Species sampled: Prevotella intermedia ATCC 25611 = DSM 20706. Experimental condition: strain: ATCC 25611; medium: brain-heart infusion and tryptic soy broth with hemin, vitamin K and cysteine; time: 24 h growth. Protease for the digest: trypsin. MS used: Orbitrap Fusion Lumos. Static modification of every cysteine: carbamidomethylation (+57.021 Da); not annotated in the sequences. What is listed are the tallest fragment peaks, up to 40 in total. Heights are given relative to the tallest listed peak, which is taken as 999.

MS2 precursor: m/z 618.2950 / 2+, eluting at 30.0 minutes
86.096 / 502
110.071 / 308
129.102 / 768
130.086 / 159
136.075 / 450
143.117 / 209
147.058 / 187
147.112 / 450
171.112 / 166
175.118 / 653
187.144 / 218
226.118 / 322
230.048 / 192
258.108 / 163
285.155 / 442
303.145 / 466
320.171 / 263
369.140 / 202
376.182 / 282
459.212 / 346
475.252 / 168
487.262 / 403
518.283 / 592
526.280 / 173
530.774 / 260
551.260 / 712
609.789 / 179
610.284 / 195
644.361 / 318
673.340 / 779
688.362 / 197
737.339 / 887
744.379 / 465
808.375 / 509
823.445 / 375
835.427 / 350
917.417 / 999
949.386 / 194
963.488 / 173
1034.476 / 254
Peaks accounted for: 86.096 [imm. L/I], 143.117 [a2+], 171.112 [b2+], 175.118 [y1+], 285.155 [b3+], 487.262 [y5-CH4SO+], 551.260 [y5+], 673.340 [y6-CH4SO+], 737.339 [y6+], 744.379 [y7-CH4SO+], 808.375 [y7+]
Proposed peptide: LGNE[Methyl]AWGAM[Oxidation]TR, 0.90
Modified residues: methylation on E4 and oxidation on M9
Chemical formula: C52H82N16O17S
Residues whose order the peaks leave open: L1-G2, G7-T10